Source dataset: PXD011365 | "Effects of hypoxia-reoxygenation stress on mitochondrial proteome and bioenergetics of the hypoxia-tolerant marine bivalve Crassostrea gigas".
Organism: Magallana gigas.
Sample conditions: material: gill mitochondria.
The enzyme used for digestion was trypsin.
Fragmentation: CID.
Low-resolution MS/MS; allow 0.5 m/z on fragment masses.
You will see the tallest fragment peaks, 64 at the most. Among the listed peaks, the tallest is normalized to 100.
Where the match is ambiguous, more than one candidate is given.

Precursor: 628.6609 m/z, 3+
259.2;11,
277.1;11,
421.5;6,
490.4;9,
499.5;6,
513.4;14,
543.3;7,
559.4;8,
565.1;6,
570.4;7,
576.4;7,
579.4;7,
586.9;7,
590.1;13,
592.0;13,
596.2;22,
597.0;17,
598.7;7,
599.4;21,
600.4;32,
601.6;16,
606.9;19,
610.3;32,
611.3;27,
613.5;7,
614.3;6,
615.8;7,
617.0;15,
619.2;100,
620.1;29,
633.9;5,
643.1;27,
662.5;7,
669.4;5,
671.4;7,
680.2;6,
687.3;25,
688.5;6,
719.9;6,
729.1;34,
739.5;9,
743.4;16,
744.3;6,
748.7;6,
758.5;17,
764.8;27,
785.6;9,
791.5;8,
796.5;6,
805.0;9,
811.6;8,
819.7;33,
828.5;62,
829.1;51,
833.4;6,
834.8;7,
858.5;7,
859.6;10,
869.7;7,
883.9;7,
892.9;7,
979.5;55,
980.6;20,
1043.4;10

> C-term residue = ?
Lysine [K].

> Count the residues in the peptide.
It contains 20 residues.

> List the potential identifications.
VEGAAGDPTKVTASGPGLEK, very strong

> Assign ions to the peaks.
259.2 y2-NH3+ | 513.4 b11++ | 543.3 y5+ | 599.4 b13++ | 600.4 y6+ or b7+ | 643.1 y13++ or b14++ | 671.4 b15++ | 687.3 y7+ | 688.5 y7+ isotope | 729.1 y15++ | 739.5 b17-H2O++ | 748.7 b17++ | 758.5 y8+ | 764.8 y16++ | 805.0 b18++ | 819.7 y18-H2O++ | 828.5 y18++ | 859.6 y9+ | 869.7 b19++ | 892.9 y19++

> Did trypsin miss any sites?
Total missed: 1 (after K10).

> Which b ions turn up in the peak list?
b11, b13, b15, b17, b18 and b19.

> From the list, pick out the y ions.
y5, y7, y8, y9, y15, y16, y18 and y19.

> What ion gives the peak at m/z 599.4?
Peak m/z 599.4 -> b13++: the first 13 residues (VEGAAGDPTKVTA), charge 2+.